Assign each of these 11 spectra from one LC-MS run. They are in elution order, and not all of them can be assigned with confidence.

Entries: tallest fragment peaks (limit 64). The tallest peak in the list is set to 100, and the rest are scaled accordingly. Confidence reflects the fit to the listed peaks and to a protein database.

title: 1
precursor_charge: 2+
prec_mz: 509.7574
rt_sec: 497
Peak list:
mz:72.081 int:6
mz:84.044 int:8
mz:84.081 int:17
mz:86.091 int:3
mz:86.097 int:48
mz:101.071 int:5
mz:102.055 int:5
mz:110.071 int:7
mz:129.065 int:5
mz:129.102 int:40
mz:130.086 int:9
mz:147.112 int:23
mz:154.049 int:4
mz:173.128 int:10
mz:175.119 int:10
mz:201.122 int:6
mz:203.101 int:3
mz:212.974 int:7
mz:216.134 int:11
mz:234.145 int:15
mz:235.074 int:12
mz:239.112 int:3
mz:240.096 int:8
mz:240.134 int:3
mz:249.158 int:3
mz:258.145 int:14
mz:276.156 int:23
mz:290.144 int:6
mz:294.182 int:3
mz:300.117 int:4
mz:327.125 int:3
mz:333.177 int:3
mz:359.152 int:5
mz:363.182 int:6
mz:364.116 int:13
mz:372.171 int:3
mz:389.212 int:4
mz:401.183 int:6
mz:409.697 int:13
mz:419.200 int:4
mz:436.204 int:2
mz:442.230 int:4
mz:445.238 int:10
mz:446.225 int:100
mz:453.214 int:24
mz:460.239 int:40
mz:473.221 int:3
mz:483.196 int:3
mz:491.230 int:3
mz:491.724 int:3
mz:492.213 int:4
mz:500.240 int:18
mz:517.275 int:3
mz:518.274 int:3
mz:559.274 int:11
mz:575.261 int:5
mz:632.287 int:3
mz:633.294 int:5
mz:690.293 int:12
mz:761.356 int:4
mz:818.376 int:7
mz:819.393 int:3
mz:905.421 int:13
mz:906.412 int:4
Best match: ISKDDPSEK, almost certain, 99%
Identified fragments: 147.112 = y(1), 276.156 = y(2), 363.182 = y(3), 460.239 = y(4), 575.261 = y(5), 690.293 = y(6), 818.376 = y(7), 409.697 = y(7)^2+, 905.421 = y(8), 453.214 = y(8)^2+, 201.122 = b(2), 559.274 = b(5), 129.102 = y(1)-18, 130.086 = y(1)-17, 258.145 = y(2)-18, 442.230 = y(4)-18, 401.183 = y(7)-17^2+, 173.128 = a(2), 216.134 = internal-SK, 300.117 = internal-DPS, 359.152 = internal-KDD, 84.044 = imm. E-18, 84.081 = imm. K-17, 86.097 = imm. L/I, 102.055 = imm. E

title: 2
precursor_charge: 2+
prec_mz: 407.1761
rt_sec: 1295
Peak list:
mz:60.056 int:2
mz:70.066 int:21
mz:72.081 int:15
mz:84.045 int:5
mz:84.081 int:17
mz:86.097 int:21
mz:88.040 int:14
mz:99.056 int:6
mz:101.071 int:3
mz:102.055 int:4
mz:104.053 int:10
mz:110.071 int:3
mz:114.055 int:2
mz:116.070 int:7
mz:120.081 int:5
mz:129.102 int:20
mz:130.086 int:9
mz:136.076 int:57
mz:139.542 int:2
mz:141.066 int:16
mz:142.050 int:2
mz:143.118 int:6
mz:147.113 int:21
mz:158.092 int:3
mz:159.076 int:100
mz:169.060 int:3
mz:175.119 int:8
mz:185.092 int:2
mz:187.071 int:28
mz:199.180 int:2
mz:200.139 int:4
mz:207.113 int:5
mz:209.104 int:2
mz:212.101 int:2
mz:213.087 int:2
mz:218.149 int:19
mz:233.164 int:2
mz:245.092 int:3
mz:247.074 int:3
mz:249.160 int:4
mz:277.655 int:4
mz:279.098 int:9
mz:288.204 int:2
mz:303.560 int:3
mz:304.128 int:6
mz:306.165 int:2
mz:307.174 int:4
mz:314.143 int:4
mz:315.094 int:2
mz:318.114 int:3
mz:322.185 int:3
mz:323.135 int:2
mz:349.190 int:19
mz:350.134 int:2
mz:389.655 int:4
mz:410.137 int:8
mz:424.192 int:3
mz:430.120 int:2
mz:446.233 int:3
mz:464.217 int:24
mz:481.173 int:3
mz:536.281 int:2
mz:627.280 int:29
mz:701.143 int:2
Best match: DAYDMAK, almost certain, 98%
Identified fragments: 147.113 = y(1), 218.149 = y(2), 349.190 = y(3), 464.217 = y(4), 627.280 = y(5), 314.143 = y(5)^2+, 187.071 = b(2), 350.134 = b(3), 129.102 = y(1)-18, 130.086 = y(1)-17, 200.139 = y(2)-18, 169.060 = b(2)-18, 88.040 = a(1), 159.076 = a(2), 247.074 = internal-DM, 279.098 = internal-YD, 410.137 = internal-YDM, 481.173 = internal-AYDM, 84.081 = imm. K-17, 104.053 = imm. M, 136.076 = imm. Y

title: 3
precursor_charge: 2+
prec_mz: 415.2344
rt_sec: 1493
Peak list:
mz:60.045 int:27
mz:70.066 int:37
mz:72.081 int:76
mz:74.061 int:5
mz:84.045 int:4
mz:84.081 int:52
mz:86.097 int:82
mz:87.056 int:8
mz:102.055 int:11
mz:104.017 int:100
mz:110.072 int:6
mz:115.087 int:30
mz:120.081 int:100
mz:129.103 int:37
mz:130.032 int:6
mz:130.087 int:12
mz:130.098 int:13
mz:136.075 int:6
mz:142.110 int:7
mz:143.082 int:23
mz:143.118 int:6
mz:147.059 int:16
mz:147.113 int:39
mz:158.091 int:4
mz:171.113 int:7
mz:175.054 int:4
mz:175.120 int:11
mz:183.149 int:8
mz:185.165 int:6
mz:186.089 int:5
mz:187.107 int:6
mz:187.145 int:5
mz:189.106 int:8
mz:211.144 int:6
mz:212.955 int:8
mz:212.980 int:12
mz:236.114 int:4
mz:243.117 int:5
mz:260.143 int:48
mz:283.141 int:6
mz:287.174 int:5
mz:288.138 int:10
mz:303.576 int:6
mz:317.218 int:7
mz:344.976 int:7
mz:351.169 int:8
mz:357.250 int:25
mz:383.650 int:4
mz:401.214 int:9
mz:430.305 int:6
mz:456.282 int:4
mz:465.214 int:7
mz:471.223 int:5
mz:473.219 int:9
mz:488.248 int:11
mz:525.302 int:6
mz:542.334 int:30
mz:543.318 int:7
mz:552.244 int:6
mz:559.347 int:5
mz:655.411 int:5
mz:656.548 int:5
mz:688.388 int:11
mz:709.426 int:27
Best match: C[Propionamide]IANPIK, highly likely, 95%
Identified fragments: 147.113 = y(1), 357.250 = y(3), 542.334 = y(5), 655.411 = y(6), 288.138 = b(2), 473.219 = b(4), 129.103 = y(1)-18, 130.087 = y(1)-17, 525.302 = y(5)-17, 147.059 = a(1), 260.143 = a(2), 283.141 = internal-ANP, 70.066 = imm. P, 84.081 = imm. K-17, 86.097 = imm. L/I, 87.056 = imm. N
Likely also present: KVLDSFSNGM[Oxidation]K (3+), giving 351.169 = y(3), 456.282 = b(4), 465.214 = y(4), 543.318 = b(5), 552.244 = y(5)

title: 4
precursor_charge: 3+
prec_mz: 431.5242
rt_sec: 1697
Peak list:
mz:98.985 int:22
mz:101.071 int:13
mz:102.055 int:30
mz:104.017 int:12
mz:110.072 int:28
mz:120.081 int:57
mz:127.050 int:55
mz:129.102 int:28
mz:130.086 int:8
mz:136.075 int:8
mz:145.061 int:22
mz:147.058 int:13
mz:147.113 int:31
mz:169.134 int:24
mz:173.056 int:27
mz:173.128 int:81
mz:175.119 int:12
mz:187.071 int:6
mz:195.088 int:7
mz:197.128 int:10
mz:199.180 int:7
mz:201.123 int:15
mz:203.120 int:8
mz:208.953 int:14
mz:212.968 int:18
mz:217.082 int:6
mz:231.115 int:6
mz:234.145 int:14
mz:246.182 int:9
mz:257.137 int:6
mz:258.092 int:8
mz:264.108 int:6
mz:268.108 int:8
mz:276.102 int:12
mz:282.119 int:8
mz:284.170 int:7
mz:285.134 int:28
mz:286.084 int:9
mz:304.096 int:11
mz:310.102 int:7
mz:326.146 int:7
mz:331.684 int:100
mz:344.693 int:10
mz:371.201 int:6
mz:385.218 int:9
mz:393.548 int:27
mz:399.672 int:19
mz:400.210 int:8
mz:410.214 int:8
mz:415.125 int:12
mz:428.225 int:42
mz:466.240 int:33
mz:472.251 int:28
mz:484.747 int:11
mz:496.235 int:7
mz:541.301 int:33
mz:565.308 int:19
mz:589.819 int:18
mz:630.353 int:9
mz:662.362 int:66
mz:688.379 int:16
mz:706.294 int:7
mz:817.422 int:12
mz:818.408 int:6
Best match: GDEC[Propionamide]EFLGHSK, almost certain, 99%
Identified fragments: 147.113 = y(1), 234.145 = y(2), 371.201 = y(3), 428.225 = y(4), 541.301 = y(5), 688.379 = y(6), 344.693 = y(6)^2+, 817.422 = y(7), 496.235 = y(8)^2+, 173.056 = b(2), 129.102 = y(1)-18, 130.086 = y(1)-17, 410.214 = y(4)-18, 400.210 = y(7)-18^2+, 145.061 = a(2), 264.108 = internal-GHS-18, 282.119 = internal-GHS, 102.055 = imm. E, 110.072 = imm. H, 120.081 = imm. F

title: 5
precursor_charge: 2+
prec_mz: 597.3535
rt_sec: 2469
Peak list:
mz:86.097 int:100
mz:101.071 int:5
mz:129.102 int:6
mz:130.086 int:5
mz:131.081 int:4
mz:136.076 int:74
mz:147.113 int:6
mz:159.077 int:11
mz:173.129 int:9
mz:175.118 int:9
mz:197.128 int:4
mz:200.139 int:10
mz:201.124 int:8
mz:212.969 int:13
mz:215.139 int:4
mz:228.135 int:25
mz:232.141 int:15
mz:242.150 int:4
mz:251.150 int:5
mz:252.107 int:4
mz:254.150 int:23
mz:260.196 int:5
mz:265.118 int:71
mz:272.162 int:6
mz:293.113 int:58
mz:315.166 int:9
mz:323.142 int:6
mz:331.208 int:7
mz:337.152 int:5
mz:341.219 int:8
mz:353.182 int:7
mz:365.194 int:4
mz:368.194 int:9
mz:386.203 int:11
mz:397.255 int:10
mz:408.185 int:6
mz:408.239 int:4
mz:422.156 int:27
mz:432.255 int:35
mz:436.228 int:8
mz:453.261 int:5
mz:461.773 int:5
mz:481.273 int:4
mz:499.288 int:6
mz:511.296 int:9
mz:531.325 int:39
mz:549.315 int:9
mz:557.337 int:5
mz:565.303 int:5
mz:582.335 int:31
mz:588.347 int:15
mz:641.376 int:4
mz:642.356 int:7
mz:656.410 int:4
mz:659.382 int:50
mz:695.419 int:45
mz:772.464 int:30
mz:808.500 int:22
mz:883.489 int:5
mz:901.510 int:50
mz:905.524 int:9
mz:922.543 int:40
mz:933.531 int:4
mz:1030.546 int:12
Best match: ASINLLANHLK, almost certain, 99%
Identified fragments: 147.113 = y(1), 260.196 = y(2), 397.255 = y(3), 511.296 = y(4), 582.335 = y(5), 695.419 = y(6), 808.500 = y(7), 922.543 = y(8), 461.773 = y(8)^2+, 159.077 = b(2), 272.162 = b(3), 386.203 = b(4), 499.288 = b(5), 129.102 = y(1)-18, 130.086 = y(1)-17, 565.303 = y(5)-17, 905.524 = y(8)-17, 453.261 = y(8)-17^2+, 254.150 = b(3)-18, 368.194 = b(4)-18, 481.273 = b(5)-18, 131.081 = a(2), 588.347 = precursor-18^2+, 315.166 = internal-SIN, 341.219 = internal-INL, 365.194 = internal-NHL, 436.228 = internal-LANH, 86.097 = imm. L/I
Likely also present: YEELQVTVGR (2+), giving 175.118 = y(1), 232.141 = y(2), 293.113 = b(2), 331.208 = y(3), 422.156 = b(3), 432.255 = y(4), 531.325 = y(5), 659.382 = y(6), 772.464 = y(7), 901.510 = y(8), 1030.546 = y(9)

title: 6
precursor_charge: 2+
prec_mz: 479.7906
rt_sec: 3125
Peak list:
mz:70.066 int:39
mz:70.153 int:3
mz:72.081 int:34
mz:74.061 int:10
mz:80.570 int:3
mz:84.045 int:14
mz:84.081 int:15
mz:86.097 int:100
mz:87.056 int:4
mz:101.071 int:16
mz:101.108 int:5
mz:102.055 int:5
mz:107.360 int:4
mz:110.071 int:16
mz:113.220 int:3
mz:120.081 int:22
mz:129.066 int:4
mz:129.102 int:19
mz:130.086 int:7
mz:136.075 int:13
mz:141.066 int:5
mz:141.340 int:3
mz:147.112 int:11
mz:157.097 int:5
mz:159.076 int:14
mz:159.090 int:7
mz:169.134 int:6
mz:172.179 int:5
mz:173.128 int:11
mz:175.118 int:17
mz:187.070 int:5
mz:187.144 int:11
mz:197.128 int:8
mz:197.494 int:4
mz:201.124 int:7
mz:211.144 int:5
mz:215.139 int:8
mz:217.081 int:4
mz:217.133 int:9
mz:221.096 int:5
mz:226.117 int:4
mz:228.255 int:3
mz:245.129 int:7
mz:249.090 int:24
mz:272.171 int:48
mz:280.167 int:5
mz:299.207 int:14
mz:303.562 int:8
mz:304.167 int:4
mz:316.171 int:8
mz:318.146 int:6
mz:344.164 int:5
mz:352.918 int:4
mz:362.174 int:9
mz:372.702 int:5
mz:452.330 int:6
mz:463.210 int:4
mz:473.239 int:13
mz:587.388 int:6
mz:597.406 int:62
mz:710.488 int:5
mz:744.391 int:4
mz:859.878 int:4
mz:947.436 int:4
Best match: M[Oxidation]TIPLLVR, more likely than not, 75%
Identified fragments: 175.118 = y(1), 597.406 = y(5), 299.207 = y(5)^2+, 710.488 = y(6), 249.090 = b(2), 362.174 = b(3), 344.164 = b(3)-18, 221.096 = a(2), 187.144 = internal-TI-28, 197.128 = internal-TI-18, 211.144 = internal-IP, 215.139 = internal-TI, 70.066 = imm. P, 72.081 = imm. V, 74.061 = imm. T, 86.097 = imm. L/I

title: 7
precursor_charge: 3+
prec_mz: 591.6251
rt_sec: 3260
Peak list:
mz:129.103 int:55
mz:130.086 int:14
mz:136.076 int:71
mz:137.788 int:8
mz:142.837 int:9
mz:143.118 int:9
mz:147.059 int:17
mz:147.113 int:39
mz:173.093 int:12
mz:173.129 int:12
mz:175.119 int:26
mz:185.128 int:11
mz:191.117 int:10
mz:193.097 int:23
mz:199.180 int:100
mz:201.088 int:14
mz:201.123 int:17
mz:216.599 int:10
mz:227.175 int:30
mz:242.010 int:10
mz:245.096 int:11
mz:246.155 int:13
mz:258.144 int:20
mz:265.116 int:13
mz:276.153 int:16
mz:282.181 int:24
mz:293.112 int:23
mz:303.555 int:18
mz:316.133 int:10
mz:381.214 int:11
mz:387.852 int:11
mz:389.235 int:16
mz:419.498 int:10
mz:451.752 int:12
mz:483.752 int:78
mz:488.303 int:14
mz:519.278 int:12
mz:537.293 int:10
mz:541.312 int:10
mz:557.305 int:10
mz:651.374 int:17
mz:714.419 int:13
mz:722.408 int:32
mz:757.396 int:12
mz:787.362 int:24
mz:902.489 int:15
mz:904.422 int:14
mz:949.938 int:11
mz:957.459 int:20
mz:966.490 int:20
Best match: LLYEC[Propionamide]NPM[Oxidation]AYVIEK, almost certain, 99%
Identified fragments: 147.113 = y(1), 276.153 = y(2), 389.235 = y(3), 488.303 = y(4), 651.374 = y(5), 722.408 = y(6), 966.490 = y(8), 483.752 = y(8)^2+, 227.175 = b(2), 519.278 = b(4), 904.422 = b(7), 129.103 = y(1)-18, 130.086 = y(1)-17, 258.144 = y(2)-18, 451.752 = y(8)-64^2+, 199.180 = a(2), 245.096 = internal-PM[Oxidation], 265.116 = internal-YE-28, 293.112 = internal-YE, 316.133 = internal-PM[Oxidation]A, 136.076 = imm. Y

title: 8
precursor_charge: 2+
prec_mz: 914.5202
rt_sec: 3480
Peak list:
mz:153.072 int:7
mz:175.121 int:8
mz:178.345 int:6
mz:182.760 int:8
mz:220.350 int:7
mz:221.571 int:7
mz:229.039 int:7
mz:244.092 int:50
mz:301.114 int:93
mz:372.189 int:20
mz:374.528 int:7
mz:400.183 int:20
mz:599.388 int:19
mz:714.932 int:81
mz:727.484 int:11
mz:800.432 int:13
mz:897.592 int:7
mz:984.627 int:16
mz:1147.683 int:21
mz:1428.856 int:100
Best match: NEGVPALYSGLKPTLIR, almost certain, 99%
Identified fragments: 175.121 = y(1), 599.388 = y(5), 727.484 = y(6), 897.592 = y(8), 984.627 = y(9), 1147.683 = y(10), 1428.856 = y(13), 714.932 = y(13)^2+, 244.092 = b(2), 301.114 = b(3), 400.183 = b(4), 372.189 = a(4)

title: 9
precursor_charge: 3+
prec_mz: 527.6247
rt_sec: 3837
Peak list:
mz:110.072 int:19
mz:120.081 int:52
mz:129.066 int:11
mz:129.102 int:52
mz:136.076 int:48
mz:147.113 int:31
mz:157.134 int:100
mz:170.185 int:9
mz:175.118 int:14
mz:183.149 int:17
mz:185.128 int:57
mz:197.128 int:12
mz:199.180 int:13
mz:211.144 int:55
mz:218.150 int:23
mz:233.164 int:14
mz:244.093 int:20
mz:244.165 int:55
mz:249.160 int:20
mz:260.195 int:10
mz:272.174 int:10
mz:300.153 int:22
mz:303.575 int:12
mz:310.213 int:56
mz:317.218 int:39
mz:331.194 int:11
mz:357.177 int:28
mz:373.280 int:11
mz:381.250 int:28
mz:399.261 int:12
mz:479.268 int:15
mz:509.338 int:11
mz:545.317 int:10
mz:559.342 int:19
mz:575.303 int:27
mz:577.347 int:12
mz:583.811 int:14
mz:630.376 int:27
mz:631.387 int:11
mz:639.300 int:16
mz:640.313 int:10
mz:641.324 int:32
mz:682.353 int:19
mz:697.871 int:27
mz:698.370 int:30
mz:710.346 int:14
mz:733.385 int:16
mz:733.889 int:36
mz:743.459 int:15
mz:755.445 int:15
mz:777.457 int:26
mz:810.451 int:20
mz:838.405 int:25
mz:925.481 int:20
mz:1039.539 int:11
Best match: ELHSTAAQLAADLLK, highly likely, 90%
Identified fragments: 147.113 = y(1), 260.195 = y(2), 373.280 = y(3), 559.342 = y(5), 630.376 = y(6), 743.459 = y(7), 639.300 = b(6), 710.346 = b(7), 838.405 = b(8), 129.102 = y(1)-18, 682.353 = a(7), 110.072 = imm. H

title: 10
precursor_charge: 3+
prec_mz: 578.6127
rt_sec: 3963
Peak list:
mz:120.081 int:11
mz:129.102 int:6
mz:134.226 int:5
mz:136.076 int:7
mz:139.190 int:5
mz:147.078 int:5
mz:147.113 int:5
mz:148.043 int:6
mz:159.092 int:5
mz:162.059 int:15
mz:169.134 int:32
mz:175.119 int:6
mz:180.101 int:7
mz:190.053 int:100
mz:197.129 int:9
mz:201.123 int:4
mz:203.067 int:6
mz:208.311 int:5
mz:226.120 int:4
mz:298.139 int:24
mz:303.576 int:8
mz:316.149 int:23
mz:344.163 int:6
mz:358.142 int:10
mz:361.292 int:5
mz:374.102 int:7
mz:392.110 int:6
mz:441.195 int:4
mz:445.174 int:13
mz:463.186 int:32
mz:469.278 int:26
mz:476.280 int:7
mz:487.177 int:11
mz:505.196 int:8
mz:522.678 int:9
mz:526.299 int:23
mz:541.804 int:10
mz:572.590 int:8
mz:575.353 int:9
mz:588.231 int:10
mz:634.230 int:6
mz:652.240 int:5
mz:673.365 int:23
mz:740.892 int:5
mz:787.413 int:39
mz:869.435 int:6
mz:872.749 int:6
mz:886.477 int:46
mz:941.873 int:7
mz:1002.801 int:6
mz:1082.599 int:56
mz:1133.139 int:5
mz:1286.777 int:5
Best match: [Acetyl]-M[Oxidation]DSLM[Oxidation]PVVNFGPGPAK, almost certain, 99%
Identified fragments: 147.113 = y(1), 469.278 = y(5), 526.299 = y(6), 673.365 = y(7), 787.413 = y(8), 886.477 = y(9), 1082.599 = y(11), 541.804 = y(11)^2+, 190.053 = b(1), 392.110 = b(3), 505.196 = b(4), 652.240 = b(5), 129.102 = y(1)-18, 201.123 = y(2)-17, 374.102 = b(3)-18, 588.231 = b(5)-64, 162.059 = a(1), 169.134 = internal-PV-28, 197.129 = internal-PV, 203.067 = internal-DS, 226.120 = internal-GPA, 298.139 = internal-DSL-18, 316.149 = internal-DSL, 344.163 = internal-M[Oxidation]PV, 463.186 = internal-DSLM[Oxidation], 120.081 = imm. F

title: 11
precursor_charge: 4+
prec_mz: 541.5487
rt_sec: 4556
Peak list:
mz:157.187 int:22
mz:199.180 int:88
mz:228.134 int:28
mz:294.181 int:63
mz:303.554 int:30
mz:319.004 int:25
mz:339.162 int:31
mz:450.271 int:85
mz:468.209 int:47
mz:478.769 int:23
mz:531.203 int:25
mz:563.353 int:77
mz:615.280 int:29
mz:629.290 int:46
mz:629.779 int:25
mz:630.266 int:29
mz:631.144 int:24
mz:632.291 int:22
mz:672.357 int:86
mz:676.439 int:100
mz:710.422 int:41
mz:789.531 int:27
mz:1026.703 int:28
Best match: QVQEFLKDGDDVIIIGVFK, highly likely, 90%
Identified fragments: 294.181 = y(2), 450.271 = y(4), 563.353 = y(5), 676.439 = y(6), 228.134 = b(2), 339.162 = b(3)-17, 468.209 = b(4)-17, 615.280 = b(5)-17, 629.290 = b(11)-18^2+, 629.779 = b(11)-17^2+

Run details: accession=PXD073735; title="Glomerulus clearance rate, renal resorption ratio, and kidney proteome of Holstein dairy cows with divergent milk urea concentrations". Sample origin: Bos taurus. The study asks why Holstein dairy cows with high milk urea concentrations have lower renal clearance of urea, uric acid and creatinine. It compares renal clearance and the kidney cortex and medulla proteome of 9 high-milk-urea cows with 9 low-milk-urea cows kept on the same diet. Conditions of this sample: strain: German Holstein; material: kidney cortex and medulla; medium: total mixed ration, 15% crude protein. Protein cleavage by trypsin. What were the spectra measured on? Q Exactive HF.